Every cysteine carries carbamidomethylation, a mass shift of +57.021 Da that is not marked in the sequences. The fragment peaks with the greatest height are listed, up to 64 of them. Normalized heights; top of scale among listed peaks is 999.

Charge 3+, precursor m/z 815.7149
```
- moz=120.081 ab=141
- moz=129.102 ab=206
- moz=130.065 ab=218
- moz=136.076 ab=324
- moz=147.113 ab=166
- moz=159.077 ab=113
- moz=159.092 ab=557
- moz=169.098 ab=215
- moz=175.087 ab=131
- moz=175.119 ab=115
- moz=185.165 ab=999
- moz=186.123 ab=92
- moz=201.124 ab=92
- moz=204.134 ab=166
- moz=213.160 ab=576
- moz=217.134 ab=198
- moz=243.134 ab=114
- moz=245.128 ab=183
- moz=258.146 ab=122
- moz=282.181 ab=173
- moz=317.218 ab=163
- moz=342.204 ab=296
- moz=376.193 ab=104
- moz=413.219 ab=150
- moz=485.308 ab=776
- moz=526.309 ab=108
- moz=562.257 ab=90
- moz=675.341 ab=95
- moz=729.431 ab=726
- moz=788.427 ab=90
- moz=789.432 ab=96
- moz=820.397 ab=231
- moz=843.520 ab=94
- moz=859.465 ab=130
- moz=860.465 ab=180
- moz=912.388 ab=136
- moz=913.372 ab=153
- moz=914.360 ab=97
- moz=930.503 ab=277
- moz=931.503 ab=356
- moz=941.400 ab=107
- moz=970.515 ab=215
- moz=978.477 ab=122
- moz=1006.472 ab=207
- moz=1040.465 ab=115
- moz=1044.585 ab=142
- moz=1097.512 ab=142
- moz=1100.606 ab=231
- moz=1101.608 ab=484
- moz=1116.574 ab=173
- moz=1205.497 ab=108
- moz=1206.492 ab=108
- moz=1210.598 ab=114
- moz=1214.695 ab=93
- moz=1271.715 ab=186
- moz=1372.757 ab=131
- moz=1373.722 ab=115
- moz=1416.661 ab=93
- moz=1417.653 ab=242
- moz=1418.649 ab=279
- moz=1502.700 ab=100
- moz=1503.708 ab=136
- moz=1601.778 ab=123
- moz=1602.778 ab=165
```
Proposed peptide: RADYVTNWWNVVNW[+15.9949]DYAEK (0.35)
Observed mass: 2444.123 Da
Ions assigned: {"imm W": 159.09, "imm Y": 136.08, "b(7)": 820.40, "b(8)": 1006.47, "y(1)-18": 129.10, "y(1)": 147.11, "y(2)-18": 258.15, "a(8)": 978.48, "y(8)": 1040.47, "y(7)": 941.40}

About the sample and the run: Recorded for this sample: organism: Metallosphaera javensis; material: whole cells; treatment: none (host monoculture). Protease for the digest: trypsin. The fragmentation method was HCD, and the measurements were made on Orbitrap Exploris 480.